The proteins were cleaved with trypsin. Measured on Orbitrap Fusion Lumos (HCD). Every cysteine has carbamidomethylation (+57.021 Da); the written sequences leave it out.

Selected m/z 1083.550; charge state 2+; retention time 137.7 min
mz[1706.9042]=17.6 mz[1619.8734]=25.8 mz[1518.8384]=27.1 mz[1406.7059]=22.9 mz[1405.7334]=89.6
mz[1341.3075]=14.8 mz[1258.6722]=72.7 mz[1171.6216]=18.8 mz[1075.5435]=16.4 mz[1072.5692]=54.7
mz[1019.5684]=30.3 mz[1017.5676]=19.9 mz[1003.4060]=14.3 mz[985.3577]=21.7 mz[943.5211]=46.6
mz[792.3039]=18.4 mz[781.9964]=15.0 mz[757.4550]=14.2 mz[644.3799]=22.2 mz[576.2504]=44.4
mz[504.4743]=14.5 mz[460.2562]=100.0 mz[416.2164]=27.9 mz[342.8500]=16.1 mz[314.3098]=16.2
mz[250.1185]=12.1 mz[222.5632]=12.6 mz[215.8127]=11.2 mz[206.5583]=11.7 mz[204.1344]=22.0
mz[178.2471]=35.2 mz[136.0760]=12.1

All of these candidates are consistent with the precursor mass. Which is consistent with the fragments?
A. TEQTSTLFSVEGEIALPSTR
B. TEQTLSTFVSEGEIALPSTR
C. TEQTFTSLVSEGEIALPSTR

TEQTSTLFSVEGEIALPSTR, listed as A.

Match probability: 0.99
Explained peaks:
460.26: y4
1405.73: y13
1258.67: y12
1072.57: y10
943.52: y9
1518.84: y14
1619.87: y15
644.38: y6
1171.62: y11
1706.90: y16
757.46: y7